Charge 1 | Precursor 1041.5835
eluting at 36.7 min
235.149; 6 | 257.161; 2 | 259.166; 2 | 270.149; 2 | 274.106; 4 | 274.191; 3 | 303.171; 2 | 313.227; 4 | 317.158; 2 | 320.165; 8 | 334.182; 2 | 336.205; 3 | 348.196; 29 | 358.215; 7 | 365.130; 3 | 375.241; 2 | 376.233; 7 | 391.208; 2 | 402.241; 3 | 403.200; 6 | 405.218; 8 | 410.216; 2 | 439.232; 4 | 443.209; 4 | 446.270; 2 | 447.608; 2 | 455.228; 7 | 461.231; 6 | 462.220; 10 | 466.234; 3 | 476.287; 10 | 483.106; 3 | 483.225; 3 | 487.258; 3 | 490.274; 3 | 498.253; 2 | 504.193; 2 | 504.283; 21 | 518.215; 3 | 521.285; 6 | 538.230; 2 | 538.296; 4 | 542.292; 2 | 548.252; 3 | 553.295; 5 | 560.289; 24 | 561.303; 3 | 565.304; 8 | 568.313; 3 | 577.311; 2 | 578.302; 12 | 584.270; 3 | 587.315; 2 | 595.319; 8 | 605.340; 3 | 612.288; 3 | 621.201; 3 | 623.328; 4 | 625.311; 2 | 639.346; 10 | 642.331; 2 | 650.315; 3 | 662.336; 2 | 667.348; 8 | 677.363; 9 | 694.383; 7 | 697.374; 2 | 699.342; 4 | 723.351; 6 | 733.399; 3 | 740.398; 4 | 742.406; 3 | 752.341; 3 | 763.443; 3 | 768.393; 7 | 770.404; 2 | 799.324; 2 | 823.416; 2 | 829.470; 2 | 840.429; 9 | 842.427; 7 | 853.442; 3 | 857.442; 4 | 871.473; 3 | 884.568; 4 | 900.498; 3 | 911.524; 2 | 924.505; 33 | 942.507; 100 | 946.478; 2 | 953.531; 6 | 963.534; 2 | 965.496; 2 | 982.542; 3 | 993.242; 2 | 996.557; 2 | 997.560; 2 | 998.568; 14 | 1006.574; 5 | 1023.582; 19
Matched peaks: 274.191 y2 +RV | 375.241 y3 +T | 538.296 y4 +Y | 595.319 y5 +G | 694.383 y6 +V | 857.442 y7 +Y | 348.196 b3 +ALY | 504.283 b5 +VG | 667.348 b6 +Y | 768.393 b7 +T | 924.505 b8 +R | 521.285 y4-17 | 577.311 y5-18 | 578.302 y5-17 | 677.363 y6-17 | 840.429 y7-17 | 953.531 y8-17 | 476.287 a5 | 639.346 a6 | 740.398 a7 | 1023.582 precursor-18 | 320.165 internal YVG | 483.225 internal YVGY
Sequence: ALYVGYTRV (0.99)
PTMs: none; Formula: C49H76N12O13; Monoisotopic mass: 1040.5655 Da; Matched intensity: 37%; Cleavages seen: 7 of 8; Taxon: Homo sapiens; Measured neutral mass: 1040.576 Da; Order not shown by the fragments: A1-L2

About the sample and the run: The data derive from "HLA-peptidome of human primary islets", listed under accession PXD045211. The sample comes from Homo sapiens. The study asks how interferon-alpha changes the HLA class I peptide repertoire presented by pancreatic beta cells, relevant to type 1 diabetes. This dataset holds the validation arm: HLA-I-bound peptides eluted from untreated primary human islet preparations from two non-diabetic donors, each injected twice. Recorded for this sample: material: pancreatic islets; clinical group: non-diabetic donor; treatment: none (untreated); extract: HLA class I-bound peptides (W6/32 immunoprecipitation). The samples were not digested with a protease. Data acquired on timsTOF SCP.